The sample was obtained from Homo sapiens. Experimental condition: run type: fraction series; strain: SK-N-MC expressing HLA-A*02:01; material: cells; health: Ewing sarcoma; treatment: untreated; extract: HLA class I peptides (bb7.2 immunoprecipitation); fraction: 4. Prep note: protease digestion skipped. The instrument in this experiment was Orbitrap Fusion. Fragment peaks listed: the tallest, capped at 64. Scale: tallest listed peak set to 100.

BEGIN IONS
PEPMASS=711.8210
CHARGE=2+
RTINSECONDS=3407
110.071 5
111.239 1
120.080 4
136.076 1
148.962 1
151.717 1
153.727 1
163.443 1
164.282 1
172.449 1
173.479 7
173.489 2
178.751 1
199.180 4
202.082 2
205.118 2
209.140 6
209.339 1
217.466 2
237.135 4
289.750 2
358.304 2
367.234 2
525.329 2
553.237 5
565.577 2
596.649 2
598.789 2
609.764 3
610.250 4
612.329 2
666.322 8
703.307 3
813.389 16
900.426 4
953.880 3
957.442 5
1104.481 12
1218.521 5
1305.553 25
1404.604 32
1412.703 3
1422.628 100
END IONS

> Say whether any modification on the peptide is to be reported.
Yes, specifically oxidation on M11.

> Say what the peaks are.
110.071 (Imm-H), 120.080 (Imm-F), 202.082 (internal GSG), 205.118 (y_2), 209.140 (a_2), 237.135 (b_2), 553.237 (b_6), 609.764 (b_12^2+), 610.250 (y_6), 666.322 (b_7), 703.307 (precursor-NH3^2+), 813.389 (b_8), 900.426 (b_9), 957.442 (b_10), 1104.481 (b_11), 1218.521 (b_12), 1305.553 (b_13), 1422.628 (precursor)

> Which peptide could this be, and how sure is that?
HVGSGDLFSGM(+15.99)NSV - 0.99